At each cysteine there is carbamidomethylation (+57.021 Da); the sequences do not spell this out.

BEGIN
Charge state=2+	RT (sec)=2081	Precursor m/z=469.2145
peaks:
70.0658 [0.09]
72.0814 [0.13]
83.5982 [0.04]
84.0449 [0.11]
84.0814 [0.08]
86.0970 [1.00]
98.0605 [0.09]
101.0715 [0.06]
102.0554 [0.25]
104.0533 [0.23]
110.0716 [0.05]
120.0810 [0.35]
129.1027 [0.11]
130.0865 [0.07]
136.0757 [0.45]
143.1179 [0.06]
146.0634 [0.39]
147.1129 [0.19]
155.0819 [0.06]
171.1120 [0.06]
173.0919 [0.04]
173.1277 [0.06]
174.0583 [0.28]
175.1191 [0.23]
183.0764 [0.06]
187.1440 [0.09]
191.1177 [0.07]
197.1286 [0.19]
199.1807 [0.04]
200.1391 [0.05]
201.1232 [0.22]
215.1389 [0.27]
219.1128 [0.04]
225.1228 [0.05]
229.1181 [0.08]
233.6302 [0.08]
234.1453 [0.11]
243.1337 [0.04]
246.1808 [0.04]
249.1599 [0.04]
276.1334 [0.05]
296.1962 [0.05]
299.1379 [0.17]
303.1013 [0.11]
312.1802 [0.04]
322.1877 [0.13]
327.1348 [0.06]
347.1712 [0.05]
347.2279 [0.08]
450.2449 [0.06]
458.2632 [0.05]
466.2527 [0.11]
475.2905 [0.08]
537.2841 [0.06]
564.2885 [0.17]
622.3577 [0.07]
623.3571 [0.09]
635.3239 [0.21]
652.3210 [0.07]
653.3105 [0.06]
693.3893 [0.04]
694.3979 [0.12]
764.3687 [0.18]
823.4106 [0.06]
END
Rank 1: (+42.01)-MEANQFR 0.99
Formula: C39H60N12O13S; Bond coverage: 6 of 6; Measured neutral mass: 936.414 Da; Residues the ladder does not order: none
Explained peaks:
175.1191	y1
322.1877	y2
450.2449	y3
564.2885	y4
635.3239	y5
764.3687	y6
174.0583	b1
303.1013	b2
146.0634	a1
84.0449	imm E-H2O
101.0715	imm Q
102.0554	imm E
104.0533	imm M
120.0810	imm F

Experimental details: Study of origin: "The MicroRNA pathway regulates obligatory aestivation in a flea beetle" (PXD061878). Sample species: Psylliodes chrysocephalus. Digestion of the proteins employed trypsin. The mass spectrometer used was Q Exactive, with HCD as the fragmentation method.